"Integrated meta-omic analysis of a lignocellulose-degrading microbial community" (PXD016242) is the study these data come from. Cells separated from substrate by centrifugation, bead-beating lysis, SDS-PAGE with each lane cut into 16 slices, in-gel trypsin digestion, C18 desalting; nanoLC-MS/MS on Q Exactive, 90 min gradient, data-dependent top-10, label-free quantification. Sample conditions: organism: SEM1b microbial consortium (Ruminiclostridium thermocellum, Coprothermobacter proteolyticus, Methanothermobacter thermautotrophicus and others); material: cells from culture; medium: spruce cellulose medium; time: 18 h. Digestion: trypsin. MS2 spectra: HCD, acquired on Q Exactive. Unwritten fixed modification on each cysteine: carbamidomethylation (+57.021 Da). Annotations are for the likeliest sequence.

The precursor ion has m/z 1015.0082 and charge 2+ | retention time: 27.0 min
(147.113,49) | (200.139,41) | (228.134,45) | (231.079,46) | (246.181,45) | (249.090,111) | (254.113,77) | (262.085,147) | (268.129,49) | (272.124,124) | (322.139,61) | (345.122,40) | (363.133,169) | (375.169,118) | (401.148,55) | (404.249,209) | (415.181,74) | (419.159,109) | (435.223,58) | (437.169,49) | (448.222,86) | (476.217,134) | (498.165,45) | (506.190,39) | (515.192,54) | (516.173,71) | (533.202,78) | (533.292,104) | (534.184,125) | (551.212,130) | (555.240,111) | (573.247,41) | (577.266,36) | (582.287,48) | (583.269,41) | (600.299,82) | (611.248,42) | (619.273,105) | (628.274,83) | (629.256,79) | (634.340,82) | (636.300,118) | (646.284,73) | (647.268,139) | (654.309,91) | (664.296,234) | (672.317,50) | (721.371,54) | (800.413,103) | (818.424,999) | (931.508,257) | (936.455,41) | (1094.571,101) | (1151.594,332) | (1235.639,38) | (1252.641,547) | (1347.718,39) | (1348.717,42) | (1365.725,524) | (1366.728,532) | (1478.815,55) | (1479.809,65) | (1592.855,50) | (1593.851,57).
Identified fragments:
| m/z | ion |
|---|---|
| 147.11 | y(1)+ +K |
| 246.18 | y(2)+ +V |
| 404.25 | y(4)+ +GT |
| 533.29 | y(5)+ +E |
| 634.34 | y(6)+ +T |
| 721.37 | y(7)+ +S |
| 818.42 | y(8)+ +P |
| 931.51 | y(9)+ +L |
| 1094.57 | y(10)+ +Y |
| 1151.59 | y(11)+ +G |
| 1252.64 | y(12)+ +T |
| 1365.73 | y(13)+ +I |
| 1478.82 | y(14)+ +I |
| 1592.86 | y(15)+ +N |
| 437.17 | b(4)+ |
| 551.21 | b(5)+ +N |
| 664.30 | b(6)+ +I |
| 800.41 | y(8)-H2O+ |
| 1347.72 | y(13)-H2O+ |
| 272.12 | b(3)-H2O+ |
| 419.16 | b(4)-H2O+ |
| 533.20 | b(5)-H2O+ |
| 534.18 | b(5)-NH3+ |
| 600.30 | b(6)-CH4SO+ |
| 646.28 | b(6)-H2O+ |
| 647.27 | b(6)-NH3+ |
| 636.30 | a(6)+ |
| 200.14 | internal NI-CO |
| 228.13 | internal NI |
| 231.08 | internal TM[+15.9949]-H2O |
| 249.09 | internal TM[+15.9949] |
| 262.09 | internal M[+15.9949]N |
| 322.14 | internal TGY |
| 345.12 | internal TM[+15.9949]N-H2O |
| 363.13 | internal TM[+15.9949]N |
| 375.17 | internal M[+15.9949]NI |
| 415.18 | internal PSTE |
| 435.22 | internal ITGY |
| 476.22 | internal TM[+15.9949]NI |
| 573.25 | internal PSTEGT |
| 1348.72 | y(13)-H2O+ M+1 |
| 1366.73 | y(13)+ M+1 |
| 1479.81 | y(14)+ M+1 |
| 1593.85 | y(15)+ M+1 |
ID: STTM[+15.9949]NIITGYLPSTEGTVK
Reliability: confident
Alternatives: none
Modified residues: oxidation on M4; Precursor mass error: -3.3 ppm; Cleavages seen: 14 of 18; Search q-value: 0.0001; From protein: ABC transporter related protein (Cthe_2706, A3DIX6); Species: Acetivibrio thermocellus; Order not fixed by the main ion series: S1-M4, G16-T17